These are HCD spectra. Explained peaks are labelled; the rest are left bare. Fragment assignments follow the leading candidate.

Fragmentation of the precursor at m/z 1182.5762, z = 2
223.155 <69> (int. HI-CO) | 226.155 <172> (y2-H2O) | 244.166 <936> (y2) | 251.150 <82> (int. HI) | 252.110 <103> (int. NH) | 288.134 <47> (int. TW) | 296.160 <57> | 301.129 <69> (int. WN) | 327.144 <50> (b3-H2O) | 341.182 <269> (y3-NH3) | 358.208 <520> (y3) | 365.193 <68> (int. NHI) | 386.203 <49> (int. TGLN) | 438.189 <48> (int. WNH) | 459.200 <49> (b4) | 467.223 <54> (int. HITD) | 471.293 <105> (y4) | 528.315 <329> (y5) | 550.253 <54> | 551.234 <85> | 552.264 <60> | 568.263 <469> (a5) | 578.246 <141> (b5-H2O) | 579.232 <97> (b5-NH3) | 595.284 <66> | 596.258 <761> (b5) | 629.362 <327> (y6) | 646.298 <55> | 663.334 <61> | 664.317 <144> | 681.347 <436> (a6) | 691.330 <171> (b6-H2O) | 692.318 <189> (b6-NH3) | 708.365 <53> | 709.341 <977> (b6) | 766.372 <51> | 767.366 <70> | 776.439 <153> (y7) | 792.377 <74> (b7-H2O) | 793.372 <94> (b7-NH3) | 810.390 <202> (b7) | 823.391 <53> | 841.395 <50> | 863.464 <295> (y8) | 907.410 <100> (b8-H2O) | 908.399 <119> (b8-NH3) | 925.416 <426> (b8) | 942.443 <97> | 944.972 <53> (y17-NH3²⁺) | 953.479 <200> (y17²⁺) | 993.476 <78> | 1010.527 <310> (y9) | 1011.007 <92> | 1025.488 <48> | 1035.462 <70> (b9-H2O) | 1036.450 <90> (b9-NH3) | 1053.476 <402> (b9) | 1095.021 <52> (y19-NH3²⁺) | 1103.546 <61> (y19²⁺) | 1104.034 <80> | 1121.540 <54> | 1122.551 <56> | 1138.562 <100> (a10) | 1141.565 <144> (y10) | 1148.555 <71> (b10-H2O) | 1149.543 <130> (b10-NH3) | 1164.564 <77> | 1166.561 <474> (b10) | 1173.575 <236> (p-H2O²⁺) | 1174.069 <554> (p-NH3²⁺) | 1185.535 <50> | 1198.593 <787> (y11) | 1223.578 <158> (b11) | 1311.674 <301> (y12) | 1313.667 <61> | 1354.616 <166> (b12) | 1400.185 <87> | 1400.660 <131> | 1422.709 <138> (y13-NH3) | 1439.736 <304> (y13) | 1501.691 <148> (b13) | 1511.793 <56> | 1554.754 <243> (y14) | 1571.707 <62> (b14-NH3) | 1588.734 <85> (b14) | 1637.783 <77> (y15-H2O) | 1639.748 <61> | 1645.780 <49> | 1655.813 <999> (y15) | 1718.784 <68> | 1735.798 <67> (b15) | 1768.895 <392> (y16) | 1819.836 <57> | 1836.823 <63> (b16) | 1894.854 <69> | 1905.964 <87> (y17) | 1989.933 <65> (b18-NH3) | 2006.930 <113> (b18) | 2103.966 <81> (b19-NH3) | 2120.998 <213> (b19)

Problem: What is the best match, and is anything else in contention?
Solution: GTWNHITDQIGMFSFTGLNPK - near certain, 99%

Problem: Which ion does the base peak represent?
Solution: The annotation at m/z 1655.813 is y15, which stands for the last 15 residues (TDQIGMFSFTGLNPK), charge 1+.